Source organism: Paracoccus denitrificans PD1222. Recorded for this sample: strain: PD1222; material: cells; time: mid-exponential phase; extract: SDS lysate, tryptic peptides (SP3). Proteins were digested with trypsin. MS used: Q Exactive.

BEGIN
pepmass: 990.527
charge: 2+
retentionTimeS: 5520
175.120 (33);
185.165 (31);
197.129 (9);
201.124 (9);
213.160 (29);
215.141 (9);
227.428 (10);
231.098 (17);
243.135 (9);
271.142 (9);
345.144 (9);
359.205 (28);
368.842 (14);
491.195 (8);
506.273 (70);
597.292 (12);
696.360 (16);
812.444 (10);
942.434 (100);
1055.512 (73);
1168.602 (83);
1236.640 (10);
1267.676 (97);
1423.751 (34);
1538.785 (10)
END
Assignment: IVTENGVVIIGYTDFPSR
Confidence: very strong
Other candidates: n/a
Modifications: none
Calculated monoisotopic mass: 1979.0364 Da
Backbone bonds with an ion: 9 of 17
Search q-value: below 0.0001
From protein: NAD(P) transhydrogenase subunit alpha (Pden_4048, A1B9C0)
Organism: Paracoccus denitrificans
Precursor neutral mass: 1979.039 Da
Residues whose order the peaks leave open: I1-V2, T3-N5, G6-V7, G11-D14, P16-S17
Marked peaks:
175.120 → y1+
359.205 → y3+
506.273 → y4+
942.434 → y8+
1055.512 → y9+
1168.602 → y10+
1267.676 → y11+
1423.751 → y13+
213.160 → b2+
812.444 → b8+
597.292 → b6-NH3+
696.360 → b7-NH3+
185.165 → a2+
201.124 → int(VT)
231.098 → int(TE)
271.142 → int(NGV)
345.144 → int(TEN)